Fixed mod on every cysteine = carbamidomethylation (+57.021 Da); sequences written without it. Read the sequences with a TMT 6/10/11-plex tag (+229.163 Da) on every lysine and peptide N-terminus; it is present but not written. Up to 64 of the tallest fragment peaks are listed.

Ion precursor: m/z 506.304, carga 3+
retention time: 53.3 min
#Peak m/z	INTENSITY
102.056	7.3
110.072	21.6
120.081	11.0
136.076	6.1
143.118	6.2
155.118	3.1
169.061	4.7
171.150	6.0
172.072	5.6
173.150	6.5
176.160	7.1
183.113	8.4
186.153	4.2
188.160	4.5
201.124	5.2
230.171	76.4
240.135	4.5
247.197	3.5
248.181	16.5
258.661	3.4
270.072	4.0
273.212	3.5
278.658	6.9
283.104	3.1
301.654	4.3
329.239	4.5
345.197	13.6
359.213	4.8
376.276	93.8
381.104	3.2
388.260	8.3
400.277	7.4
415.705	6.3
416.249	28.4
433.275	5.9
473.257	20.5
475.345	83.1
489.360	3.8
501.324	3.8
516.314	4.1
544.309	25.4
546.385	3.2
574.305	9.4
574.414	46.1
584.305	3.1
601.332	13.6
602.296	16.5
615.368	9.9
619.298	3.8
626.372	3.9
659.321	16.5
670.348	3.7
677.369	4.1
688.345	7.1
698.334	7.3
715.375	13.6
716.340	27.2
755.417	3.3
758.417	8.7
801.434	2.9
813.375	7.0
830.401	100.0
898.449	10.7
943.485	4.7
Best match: WQGNDIVVK
Assignment confidence: 99%
Other possibilities: none close
PTMs: only the fixed ones
Cleavages seen: 8 of 8
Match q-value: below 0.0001
Fragment ions: 172.072 int. GN, 230.171 intact tag, 376.276 y(1), 388.260 a(1), 416.249 b(1), 475.345 y(2), 516.314 a(2), 544.309 b(2), 574.414 y(3), 584.305 b(3)-NH3, 601.332 b(3), 715.375 b(4), 813.375 b(5)-NH3, 830.401 b(5), 943.485 b(6)

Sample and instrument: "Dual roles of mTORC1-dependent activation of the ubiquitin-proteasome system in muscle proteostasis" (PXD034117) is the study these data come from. The sample comes from Mus musculus. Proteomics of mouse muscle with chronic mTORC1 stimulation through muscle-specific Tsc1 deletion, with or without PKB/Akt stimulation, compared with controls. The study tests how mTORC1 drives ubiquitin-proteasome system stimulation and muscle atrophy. Conditions of this sample: material: skeletal muscle. The protease here was trypsin. The instrument used was Q Exactive HF.